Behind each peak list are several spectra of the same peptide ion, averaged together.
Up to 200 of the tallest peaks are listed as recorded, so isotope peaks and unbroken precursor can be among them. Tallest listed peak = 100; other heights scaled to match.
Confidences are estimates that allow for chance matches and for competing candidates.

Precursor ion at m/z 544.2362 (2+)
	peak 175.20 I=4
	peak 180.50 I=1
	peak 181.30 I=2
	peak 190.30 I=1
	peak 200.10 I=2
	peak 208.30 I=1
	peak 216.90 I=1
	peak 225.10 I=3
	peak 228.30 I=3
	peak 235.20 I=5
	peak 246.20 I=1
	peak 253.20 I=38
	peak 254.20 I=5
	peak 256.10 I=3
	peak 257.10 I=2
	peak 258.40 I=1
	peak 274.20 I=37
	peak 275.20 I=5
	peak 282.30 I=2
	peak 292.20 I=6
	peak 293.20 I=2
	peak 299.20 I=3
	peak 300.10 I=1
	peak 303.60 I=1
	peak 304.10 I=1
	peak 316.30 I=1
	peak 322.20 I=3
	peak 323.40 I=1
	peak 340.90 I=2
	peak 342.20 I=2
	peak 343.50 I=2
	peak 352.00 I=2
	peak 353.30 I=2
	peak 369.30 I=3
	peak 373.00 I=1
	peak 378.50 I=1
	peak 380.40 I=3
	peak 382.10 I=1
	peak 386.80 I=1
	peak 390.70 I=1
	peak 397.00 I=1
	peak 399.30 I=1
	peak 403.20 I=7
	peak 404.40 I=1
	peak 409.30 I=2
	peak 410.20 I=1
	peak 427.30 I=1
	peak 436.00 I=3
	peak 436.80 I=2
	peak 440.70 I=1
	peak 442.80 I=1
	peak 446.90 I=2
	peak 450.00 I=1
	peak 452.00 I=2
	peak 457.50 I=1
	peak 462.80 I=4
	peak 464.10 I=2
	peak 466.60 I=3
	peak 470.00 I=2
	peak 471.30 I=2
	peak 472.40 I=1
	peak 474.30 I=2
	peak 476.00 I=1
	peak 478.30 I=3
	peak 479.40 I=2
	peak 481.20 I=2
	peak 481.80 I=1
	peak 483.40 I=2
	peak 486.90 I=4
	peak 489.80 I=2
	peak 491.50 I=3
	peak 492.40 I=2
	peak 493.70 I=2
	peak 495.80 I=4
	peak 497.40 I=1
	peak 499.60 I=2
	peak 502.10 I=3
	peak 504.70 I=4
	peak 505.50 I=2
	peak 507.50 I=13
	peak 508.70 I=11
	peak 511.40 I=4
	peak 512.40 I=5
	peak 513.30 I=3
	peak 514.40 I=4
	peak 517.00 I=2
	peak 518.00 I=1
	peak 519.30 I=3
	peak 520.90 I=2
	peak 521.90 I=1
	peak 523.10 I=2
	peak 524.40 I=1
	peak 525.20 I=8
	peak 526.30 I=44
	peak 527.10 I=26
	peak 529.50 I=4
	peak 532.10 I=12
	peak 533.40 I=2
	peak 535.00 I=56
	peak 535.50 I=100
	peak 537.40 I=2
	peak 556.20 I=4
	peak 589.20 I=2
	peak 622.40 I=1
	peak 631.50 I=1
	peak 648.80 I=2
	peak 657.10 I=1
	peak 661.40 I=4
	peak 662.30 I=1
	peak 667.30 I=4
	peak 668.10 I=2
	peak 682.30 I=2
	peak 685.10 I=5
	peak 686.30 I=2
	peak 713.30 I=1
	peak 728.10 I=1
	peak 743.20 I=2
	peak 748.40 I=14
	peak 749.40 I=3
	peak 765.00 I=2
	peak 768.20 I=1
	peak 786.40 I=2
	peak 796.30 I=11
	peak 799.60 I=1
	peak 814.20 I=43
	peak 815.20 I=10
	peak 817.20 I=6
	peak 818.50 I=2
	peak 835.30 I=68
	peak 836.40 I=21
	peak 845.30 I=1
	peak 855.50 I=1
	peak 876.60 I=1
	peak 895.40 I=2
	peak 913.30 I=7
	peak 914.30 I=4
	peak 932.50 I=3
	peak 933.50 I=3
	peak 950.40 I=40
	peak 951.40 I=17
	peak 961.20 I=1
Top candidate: HDSSEEEVR (0.99)
Chemical formula: C42H66N14O20; Calculated mass: 1086.4578 Da; From protein: Uncharacterized RNA-binding protein C902.04 (SPBC902.04, Q9USP9); Position in protein: 41-49; Order not shown by the fragments: none
Annotated peaks: 535.50 is parent-18^2 | 835.30 is y7 | 814.20 is b7 | 950.40 is y8 | 253.20 is b2 | 274.20 is y2 | 836.40 is y7 M+1 | 951.40 is y8 M+1 | 748.40 is y6 | 532.10 is y4 | 796.30 is b7-18 | 815.20 is b7 M+1 | 403.20 is y3 | 913.30 is b8 | 235.20 is b2-18 | 685.10 is b6 | 556.20 is b5 | 175.20 is y1 | 667.30 is b6-18 | 914.30 is b8 M+1 | 661.40 is y5 | 749.40 is y6 M+1 | 225.10 is a2 | 256.10 is y2-18 | 662.30 is y5 M+1 | 404.40 is y3 M+1

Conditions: Organism(s): Schizosaccharomyces pombe. Frag. method: CID. Fragment m/z values are accurate only to about 0.5.